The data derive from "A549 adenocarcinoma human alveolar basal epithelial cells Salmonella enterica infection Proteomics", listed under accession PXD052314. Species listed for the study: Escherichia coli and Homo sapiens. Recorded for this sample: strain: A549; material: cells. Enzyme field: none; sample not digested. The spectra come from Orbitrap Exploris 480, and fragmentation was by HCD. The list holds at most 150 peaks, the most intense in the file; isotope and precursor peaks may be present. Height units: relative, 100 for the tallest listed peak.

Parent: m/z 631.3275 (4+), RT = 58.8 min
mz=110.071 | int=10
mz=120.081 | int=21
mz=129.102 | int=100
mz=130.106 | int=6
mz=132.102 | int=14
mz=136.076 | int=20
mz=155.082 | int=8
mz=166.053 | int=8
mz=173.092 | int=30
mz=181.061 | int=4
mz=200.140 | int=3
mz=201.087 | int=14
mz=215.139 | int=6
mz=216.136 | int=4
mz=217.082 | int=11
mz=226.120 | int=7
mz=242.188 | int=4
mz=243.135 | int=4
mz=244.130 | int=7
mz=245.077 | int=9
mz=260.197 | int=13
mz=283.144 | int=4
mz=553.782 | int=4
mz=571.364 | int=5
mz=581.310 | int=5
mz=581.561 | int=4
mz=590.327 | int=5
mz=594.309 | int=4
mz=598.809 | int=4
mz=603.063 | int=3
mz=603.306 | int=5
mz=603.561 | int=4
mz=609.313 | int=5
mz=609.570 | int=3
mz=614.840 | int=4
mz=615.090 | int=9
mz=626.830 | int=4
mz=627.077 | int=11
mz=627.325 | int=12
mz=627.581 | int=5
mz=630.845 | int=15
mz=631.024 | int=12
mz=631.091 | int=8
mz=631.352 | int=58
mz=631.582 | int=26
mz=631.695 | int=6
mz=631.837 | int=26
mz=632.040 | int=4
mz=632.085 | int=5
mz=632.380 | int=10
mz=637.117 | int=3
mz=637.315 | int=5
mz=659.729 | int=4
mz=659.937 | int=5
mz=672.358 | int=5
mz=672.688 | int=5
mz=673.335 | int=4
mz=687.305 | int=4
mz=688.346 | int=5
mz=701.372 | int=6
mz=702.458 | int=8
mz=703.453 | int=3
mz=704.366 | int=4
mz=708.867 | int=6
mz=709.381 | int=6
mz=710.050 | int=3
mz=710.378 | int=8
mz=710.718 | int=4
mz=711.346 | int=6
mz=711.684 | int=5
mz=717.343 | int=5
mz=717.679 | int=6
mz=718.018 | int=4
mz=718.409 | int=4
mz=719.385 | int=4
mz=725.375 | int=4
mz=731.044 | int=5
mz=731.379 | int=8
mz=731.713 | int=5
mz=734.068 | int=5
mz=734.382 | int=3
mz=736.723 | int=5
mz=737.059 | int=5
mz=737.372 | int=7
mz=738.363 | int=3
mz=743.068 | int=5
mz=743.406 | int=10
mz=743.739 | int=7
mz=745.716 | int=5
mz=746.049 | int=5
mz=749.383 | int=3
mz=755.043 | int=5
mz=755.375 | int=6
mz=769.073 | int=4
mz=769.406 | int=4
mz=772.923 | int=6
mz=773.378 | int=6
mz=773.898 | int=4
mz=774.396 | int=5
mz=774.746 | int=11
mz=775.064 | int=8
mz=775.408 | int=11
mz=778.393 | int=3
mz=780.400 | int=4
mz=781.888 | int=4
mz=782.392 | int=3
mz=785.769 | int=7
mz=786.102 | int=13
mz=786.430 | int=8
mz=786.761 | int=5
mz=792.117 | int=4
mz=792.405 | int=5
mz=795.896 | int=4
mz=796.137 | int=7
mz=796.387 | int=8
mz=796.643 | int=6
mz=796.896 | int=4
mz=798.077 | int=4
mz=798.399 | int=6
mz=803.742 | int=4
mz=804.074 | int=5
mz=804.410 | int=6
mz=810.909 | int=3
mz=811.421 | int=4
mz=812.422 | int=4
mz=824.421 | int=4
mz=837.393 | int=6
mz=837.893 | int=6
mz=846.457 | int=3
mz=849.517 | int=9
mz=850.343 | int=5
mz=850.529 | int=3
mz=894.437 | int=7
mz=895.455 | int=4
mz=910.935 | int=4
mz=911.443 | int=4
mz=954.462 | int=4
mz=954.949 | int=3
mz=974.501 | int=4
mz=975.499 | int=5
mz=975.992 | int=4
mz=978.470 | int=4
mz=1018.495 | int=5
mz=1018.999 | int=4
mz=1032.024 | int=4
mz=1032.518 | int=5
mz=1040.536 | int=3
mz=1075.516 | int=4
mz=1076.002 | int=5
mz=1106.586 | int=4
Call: AEDKENYKKFYEQFSKNIKL (0.99)
Molecular formula: C116H176N28O35 | Precursor mass error: -1.7 ppm | Explained intensity: 26% | Cleavages seen: 14 of 19 | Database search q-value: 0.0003 | Source protein: Heat shock protein HSP 90-alpha (HSP90AA1, P07900) | Protein positions: 428-447 | Taxon: Homo sapiens | Neutral mass: 2521.281 Da | Stretches of unproven order: A1-E2, D3-N6, Y11-E12
Fragment annotation:
m/z 120.081: F immonium
m/z 132.102: y1
m/z 136.076: Y immonium
m/z 173.092: a2
m/z 201.087: b2
m/z 242.188: y2-H2O
m/z 260.197: y2
m/z 553.782: b9²⁺
m/z 581.310: y18⁴⁺
m/z 581.561: y18⁴⁺ 13C
m/z 626.830: p-H2O⁴⁺
m/z 627.077: p-NH3⁴⁺
m/z 627.325: b10²⁺
m/z 687.305: b6
m/z 702.458: y6
m/z 708.867: y11²⁺
m/z 717.343: b17³⁺
m/z 717.679: b17³⁺ 13C
m/z 718.018: b17³⁺ 13C2
m/z 755.043: b18³⁺
m/z 755.375: b18³⁺ 13C
m/z 772.923: y12²⁺
m/z 773.378: b12²⁺
m/z 774.746: y18³⁺
m/z 837.393: b13²⁺
m/z 837.893: b13²⁺ 13C
m/z 849.517: y7
m/z 850.343: b7
m/z 910.935: b14²⁺
m/z 911.443: b14²⁺ 13C
m/z 954.462: b15²⁺
m/z 978.470: b8
m/z 1018.495: b16²⁺
m/z 1018.999: b16²⁺ 13C
m/z 1075.516: b17²⁺